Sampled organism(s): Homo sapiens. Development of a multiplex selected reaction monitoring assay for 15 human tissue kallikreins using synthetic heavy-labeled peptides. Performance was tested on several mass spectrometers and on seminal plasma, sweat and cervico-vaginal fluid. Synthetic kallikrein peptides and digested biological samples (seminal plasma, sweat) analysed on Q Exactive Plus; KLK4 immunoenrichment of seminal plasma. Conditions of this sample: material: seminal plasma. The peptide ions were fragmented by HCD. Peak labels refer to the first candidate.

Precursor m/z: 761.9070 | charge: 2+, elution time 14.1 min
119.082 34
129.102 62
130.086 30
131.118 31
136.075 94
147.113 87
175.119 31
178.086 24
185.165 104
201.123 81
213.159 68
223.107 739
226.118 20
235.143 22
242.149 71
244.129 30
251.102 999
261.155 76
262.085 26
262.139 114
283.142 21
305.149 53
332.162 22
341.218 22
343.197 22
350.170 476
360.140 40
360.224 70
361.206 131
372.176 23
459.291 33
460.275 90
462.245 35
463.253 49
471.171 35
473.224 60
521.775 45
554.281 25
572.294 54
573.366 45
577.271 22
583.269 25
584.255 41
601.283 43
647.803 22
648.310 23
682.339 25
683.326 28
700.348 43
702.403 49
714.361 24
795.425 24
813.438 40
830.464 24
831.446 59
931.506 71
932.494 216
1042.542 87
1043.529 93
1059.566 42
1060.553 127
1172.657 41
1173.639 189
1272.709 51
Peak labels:
129.10,y1-H2O
130.09,y1-NH3
136.08,immonium Y
147.11,y1
185.17,VL-CO internal
213.16,VL internal
223.11,a2
242.15,LQ internal
244.13,y2-H2O
251.10,b2
262.14,y2
332.16,b3-H2O
341.22,VLQ internal
343.20,y3-H2O
350.17,b3
360.14,TEE internal
361.21,y3
372.18,EEL internal
460.28,y4
463.25,b4
473.22,TEEL internal
521.78,y9-H2O²⁺
573.37,y5
702.40,y6
813.44,y7-H2O
831.45,y7
932.49,y8
1042.54,y9-H2O
1043.53,y9-NH3
1060.55,y9
1173.64,y10
1272.71,y11
Sequence: SYVLQTEELVVN(+0.98)K
How sure: 0.99
Modifications: deamidation on N12
Elemental formula: C68H111N15O24
Calculated monoisotopic mass: 1521.7926 Da
Bond coverage: 11 of 12
Protein match: Semenogelin-2 (SEMG2, Q02383)
Residues: 193-205
Taxon: Homo sapiens
Observed mass: 1521.799 Da
Order taken from the database: S1-Y2